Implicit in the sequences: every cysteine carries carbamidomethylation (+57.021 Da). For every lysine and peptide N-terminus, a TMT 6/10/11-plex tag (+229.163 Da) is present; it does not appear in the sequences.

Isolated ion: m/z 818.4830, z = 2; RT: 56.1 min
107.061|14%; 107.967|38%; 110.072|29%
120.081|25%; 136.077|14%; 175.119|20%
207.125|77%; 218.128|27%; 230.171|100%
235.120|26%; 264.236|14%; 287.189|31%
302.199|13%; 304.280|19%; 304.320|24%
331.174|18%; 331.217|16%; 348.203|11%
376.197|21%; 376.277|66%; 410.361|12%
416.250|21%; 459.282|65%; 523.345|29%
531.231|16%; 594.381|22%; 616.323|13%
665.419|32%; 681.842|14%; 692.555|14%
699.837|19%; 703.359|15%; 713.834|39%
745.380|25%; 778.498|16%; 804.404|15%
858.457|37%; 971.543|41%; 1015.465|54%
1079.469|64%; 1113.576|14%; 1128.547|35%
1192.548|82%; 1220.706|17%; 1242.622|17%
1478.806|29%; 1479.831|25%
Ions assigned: immonium F = 120.081 | cleaved tag = 230.171 | y1 = 376.277 | b1 = 416.250 | y2 = 523.345 | y3 = 594.381 | b3 = 616.323 | y4 = 665.419 | b4 = 745.380 | y5 = 778.498 | b5 = 858.457 | b6 = 971.543 | y9 = 1220.706
Proposed sequence: WAEELIAAFK
Confidence: very high, 99%
Alternative assignments: none found
Elemental formula: C73[13C]8H124N14[15N]2O19
Calculated monoisotopic mass: 1634.9438 Da
Mass error: +4.7 ppm
Matched intensity: 32%
Bond coverage: 8 of 9
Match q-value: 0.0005
Protein: Citramalyl-CoA lyase, mitochondrial (Clybl, Q5I0K3)
Residues: 291-300
Species: Rattus norvegicus
Neutral mass: 1634.951 Da
Order not fixed by the main ion series: A2-E3

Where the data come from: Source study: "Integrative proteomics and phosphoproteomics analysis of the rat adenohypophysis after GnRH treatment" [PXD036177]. The sample was prepared from Rattus norvegicus. Experimental condition: material: adenohypophysis; multiplexed conditions: negative control and GnRH (gonadorelin) treated. Digestion protease: trypsin. Mass spectrometer Q Exactive HF, fragmentation HCD.